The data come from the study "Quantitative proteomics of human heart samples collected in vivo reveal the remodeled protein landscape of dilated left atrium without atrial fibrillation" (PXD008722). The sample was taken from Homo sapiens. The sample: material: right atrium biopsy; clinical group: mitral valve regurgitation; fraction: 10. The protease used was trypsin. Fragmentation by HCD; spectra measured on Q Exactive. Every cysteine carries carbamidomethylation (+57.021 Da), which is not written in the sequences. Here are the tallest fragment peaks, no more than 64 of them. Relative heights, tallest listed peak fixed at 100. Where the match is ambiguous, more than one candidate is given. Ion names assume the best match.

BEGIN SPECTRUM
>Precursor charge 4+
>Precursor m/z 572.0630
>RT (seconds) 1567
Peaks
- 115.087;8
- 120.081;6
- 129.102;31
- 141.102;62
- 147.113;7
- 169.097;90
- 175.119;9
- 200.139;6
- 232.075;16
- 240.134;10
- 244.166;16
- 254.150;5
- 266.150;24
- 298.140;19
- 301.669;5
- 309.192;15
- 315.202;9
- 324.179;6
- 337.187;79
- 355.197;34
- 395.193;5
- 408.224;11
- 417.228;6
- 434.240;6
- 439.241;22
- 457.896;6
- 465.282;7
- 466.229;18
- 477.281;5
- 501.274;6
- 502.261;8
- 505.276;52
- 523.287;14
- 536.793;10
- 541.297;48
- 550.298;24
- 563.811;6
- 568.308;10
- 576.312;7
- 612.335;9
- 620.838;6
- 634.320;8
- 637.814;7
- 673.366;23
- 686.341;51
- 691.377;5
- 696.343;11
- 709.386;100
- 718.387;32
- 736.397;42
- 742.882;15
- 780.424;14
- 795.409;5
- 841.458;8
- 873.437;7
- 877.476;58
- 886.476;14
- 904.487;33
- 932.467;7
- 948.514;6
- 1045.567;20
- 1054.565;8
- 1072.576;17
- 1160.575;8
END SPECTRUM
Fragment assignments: 147.113 = y1 +K | 244.166 = y2 +P | 315.202 = y3 +A | 541.297 = y5 +PE | 612.335 = y6 +A | 709.386 = y7 +P | 355.197 = y7²⁺ | 780.424 = y8 +A | 877.476 = y9 +P | 439.241 = y9²⁺ | 948.514 = y10 +A | 1045.567 = y11 +P | 523.287 = y11²⁺ | 691.377 = y15²⁺ | 568.308 = b6 | 736.397 = b8 +PA | 417.228 = b9²⁺ +P | 904.487 = b10 +A | 501.274 = b11²⁺ +P | 1072.576 = b12 +A | 536.793 = b12²⁺ | 620.838 = b14²⁺ +PA | 129.102 = y1-H2O | 240.134 = b5-H2O²⁺ | 550.298 = b6-H2O | 324.179 = b7-H2O²⁺ | 718.387 = b8-H2O | 408.224 = b9-H2O²⁺ | 886.476 = b10-H2O | 1054.565 = b12-H2O | 576.312 = b13-H2O²⁺ | 141.102 = PA-CO internal | 169.097 = PA internal | 200.139 = AK internal | 266.150 = PAP internal | 298.140 = APE internal | 337.187 = PAPA internal | 395.193 = PAPE internal | 434.240 = PAPAP internal | 466.229 = PAPEA internal | 505.276 = PAPAPA internal
Best candidate: EAAKPAPAPAPAPAPAPAPAPEAPK
Reliability: 99%
Modifications: none; Chemical formula: C105H165N27O30; Theoretical neutral mass: 2284.2216 Da; Cleavages seen: 16 of 24; Species: Homo sapiens; Neutral mass: 2284.223 Da; Residues the ladder does not order: E1-A6, P7-A8, P13-A14, P21-E22